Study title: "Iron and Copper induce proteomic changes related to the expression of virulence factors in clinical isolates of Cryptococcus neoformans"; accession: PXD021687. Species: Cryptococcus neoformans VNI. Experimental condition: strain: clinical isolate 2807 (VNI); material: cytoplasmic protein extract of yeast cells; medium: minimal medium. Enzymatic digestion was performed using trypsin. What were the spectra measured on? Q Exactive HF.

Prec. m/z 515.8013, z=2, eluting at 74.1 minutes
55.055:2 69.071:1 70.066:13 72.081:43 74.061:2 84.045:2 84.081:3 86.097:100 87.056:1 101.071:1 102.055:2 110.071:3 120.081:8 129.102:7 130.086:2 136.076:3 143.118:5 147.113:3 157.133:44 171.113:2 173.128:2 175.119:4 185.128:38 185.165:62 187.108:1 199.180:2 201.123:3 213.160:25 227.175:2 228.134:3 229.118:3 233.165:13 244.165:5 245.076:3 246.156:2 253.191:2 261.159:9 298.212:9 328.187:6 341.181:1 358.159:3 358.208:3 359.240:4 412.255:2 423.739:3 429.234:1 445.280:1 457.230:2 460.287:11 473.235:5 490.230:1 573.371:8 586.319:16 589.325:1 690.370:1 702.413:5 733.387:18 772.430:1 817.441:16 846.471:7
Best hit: AIIFIDNPK 0.99
Mods: none
Elemental formula: C49H79N11O13
Theoretical neutral mass: 1029.5859 Da
Error: +2.1 ppm
Matched intensity: 58%
Cleavages seen: 7 of 8
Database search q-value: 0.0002
Source protein: Phosphatidylserine decarboxylase (CNAG_00834, J9VMR5)
Location: 354-362
Species: Cryptococcus neoformans
Measured neutral mass: 1029.588 Da
Fragment matches: imm(P) = 70.066 | imm(K-NH3) = 84.081 | imm(L/I) = 86.097 | imm(N) = 87.056 | imm(F) = 120.081 | y1-H2O = 129.102 | y1-NH3 = 130.086 | y1 = 147.113 | a2 = 157.133 | b2 = 185.128 | int(II-CO) = 199.180 | int(ID-CO) = 201.123 | int(II) = 227.175 | int(ID) = 229.118 | int(IF-CO) = 233.165 | y2 = 244.165 | int(IF) = 261.159 | b3 = 298.212 | y3-NH3 = 341.181 | y3 = 358.208 | y7++ = 423.739 | b4 = 445.280 | y4 = 473.235 | int(FIDN) = 490.230 | y5 = 586.319 | y6 = 733.387 | y7 = 846.471
Probably co-isolated: VLDELTLAR, 2+, precursor 515.30. Ions: y1 = 175.119 | b2 = 213.160 | y2 = 246.156 | b3 = 328.187 | y3 = 359.240 | b4 = 457.230 | y4 = 460.287 | y5 = 573.371 | y6 = 702.413 | y7 = 817.441